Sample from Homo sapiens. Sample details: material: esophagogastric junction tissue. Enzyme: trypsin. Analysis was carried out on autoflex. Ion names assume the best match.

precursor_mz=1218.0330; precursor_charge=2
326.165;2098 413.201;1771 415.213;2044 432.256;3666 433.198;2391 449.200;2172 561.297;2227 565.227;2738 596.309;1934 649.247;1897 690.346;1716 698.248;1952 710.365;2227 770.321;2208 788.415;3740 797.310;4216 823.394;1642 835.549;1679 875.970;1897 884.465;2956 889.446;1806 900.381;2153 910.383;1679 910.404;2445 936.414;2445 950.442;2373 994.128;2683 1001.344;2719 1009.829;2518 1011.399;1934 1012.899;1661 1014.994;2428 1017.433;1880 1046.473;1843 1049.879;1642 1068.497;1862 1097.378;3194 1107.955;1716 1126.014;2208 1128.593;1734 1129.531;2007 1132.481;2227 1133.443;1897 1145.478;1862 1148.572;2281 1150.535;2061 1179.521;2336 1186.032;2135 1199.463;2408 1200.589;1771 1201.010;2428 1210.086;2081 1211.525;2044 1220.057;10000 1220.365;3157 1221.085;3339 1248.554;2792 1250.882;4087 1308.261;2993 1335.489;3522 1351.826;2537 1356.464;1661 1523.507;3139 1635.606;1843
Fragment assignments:
- 432.256: y3 +WVK
- 561.297: y4 +E
- 690.346: y5 +E
- 950.442: y7 +EM
- 698.248: b6
- 797.310: b7 +V
- 910.404: b8 +L
- 1132.481: y9-NH3
- 1186.032: p-CH4SO^2
Likeliest peptide: M[+15.9949]GQDSYVLMASSQAEMEEWVK (high, 90%)
Modifications: oxidation on M1
Calculated monoisotopic mass: 2434.0491 Da
Precursor mass error: +1.0 ppm
Intensity explained: 15%
Cleavages seen: 7 of 20
Order not shown by the fragments: M1-Y6, M9-A14, E15-M16, W19-K21